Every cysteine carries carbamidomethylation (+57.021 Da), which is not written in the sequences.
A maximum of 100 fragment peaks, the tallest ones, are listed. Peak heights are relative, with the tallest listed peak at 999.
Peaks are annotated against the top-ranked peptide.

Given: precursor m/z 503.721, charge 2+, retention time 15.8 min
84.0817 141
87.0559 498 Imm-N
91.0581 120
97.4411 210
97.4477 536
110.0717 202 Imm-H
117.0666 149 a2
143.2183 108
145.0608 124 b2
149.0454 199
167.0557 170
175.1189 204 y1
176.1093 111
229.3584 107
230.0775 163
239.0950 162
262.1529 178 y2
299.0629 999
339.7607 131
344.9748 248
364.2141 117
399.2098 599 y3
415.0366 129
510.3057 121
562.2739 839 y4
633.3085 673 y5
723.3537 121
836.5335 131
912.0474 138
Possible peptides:
#1 GSNDAYHSR, 99%
Modifications: none
Elemental formula: C40H59N15O16
Monoisotopic mass: 1005.4264 Da
Backbone bonds with an ion: 6 of 8
Measured neutral mass: 1005.427 Da
Order not fixed by the main ion series: G1-S2, N3-D4

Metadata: The sample was sourced from Mus musculus. Conditions of this sample: material: whole brain lysate immunoprecipitate; treatment: anti-Gαo IP, GTPγS; dose: 100 µM nucleotide; extract: gel plug in-gel tryptic digest. Digested with trypsin. Fragmentation was carried out by HCD, with Q Exactive Plus as the instrument.